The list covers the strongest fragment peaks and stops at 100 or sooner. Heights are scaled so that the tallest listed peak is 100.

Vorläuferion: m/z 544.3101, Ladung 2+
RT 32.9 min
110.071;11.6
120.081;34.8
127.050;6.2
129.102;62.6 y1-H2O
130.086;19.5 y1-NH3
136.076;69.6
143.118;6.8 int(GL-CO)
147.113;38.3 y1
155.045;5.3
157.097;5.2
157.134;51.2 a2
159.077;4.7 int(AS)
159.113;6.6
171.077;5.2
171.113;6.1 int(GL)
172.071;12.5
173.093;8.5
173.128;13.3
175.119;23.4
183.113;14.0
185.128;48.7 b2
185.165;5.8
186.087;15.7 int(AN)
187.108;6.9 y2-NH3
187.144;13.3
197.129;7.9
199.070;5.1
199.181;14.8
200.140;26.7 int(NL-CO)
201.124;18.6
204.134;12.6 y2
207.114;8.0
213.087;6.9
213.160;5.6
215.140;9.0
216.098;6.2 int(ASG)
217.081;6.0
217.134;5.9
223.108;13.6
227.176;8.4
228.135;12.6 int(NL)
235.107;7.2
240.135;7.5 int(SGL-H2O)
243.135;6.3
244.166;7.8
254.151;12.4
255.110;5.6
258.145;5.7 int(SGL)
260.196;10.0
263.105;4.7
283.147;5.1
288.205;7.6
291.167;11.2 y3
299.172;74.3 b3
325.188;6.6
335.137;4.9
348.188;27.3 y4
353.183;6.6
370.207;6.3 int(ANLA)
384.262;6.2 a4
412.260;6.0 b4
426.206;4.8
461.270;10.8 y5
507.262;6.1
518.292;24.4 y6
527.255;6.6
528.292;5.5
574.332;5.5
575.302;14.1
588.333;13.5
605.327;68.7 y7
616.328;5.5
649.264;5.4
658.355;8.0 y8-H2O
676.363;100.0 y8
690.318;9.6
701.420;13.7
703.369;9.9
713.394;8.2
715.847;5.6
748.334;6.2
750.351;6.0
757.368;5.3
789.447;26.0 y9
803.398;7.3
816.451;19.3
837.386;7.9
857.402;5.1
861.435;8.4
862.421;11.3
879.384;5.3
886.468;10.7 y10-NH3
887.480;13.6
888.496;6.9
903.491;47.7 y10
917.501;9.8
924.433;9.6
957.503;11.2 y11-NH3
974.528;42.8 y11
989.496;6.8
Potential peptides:
- IANLASGLGSGK	firm
PTMs: none
Theoretical neutral mass: 1086.6033 Da
Error: +2.1 ppm
Explained intensity: 55%
Measured neutral mass: 1086.606 Da
Order not shown by the fragments: none

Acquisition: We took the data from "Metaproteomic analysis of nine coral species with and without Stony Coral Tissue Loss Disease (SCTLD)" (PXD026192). Experimental condition: organism: Pseudodiploria clivosa; material: coral nubbin (tissue with skeleton). Digestion protease: trypsin. Data were collected on Orbitrap Fusion Lumos.